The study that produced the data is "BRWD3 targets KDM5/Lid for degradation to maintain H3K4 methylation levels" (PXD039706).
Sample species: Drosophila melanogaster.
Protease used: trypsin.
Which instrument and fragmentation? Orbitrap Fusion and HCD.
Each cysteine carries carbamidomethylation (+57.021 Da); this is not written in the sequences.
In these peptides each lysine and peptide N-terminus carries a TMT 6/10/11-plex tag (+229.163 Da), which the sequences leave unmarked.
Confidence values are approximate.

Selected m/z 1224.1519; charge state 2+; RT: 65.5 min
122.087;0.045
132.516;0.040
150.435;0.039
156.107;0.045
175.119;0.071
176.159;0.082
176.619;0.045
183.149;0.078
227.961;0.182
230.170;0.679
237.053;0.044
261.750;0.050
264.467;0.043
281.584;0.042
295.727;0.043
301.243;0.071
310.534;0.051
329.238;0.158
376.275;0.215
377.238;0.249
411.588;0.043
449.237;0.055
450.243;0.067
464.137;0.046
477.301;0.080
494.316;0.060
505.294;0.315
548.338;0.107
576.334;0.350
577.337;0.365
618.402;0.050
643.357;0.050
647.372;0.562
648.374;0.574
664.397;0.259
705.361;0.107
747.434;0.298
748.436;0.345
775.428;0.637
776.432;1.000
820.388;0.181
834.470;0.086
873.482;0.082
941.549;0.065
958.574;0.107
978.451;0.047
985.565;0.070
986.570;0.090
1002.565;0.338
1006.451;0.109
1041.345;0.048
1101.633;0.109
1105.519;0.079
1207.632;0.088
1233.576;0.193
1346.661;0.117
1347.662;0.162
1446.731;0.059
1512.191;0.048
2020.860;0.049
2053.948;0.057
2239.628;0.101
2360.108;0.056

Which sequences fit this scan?
* VSSSDDGEVQIVPASELEK, probability 99%

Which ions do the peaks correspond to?
m/z 376.275: y1
m/z 618.402: y3
m/z 834.470: y5
m/z 1002.565: y7
m/z 1101.633: y8
m/z 329.238: b1
m/z 705.361: b5
m/z 820.388: b6
m/z 1006.451: b8
m/z 1105.519: b9
m/z 1233.576: b10
m/z 1346.661: b11
m/z 301.243: a1
m/z 978.451: a8
m/z 230.170: tag ion
m/z 1347.662: b11 isotope

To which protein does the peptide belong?
LP08340p (A9UNH0), residues 508 to 526 (not unique: other genes encoding it, 2).

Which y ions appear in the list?
y1, y3, y5, y7 and y8.